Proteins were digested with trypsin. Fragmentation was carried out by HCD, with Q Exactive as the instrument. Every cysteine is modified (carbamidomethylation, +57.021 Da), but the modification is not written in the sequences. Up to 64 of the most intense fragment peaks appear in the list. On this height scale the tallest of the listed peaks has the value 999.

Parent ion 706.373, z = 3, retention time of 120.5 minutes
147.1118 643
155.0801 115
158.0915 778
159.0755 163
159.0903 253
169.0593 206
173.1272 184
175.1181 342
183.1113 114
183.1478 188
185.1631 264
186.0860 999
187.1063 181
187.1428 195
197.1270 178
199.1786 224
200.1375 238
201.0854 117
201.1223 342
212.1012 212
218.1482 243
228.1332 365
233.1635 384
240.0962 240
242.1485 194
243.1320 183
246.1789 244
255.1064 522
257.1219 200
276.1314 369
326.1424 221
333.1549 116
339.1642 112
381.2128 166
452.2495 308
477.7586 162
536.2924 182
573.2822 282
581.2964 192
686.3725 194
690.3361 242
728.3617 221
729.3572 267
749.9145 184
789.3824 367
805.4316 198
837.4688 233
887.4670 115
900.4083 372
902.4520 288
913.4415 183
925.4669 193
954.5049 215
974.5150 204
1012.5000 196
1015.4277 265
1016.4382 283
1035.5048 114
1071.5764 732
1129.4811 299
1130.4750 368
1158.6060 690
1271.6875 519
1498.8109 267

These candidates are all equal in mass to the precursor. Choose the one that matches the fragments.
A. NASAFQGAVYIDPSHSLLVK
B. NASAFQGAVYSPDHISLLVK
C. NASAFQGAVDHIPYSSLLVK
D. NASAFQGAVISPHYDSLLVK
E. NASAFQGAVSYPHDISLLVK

Answer: D, NASAFQGAVISPHYDSLLVK.

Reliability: 99%
Matched peaks:
y1 147.11
y2 246.18
y7 837.47
y8 974.52
y9 1071.58
y9 2+ 536.29
y10 1158.61
y11 1271.69
y14 1498.81
y14 2+ 749.91
y16 2+ 887.47
b2 186.09
y15-NH3 2+ 805.43
b2-NH3 169.06
b3-H2O 255.11
b4-H2O 326.14
a2 158.09
int GAV 228.13
int QGA 257.12
int FQG 333.15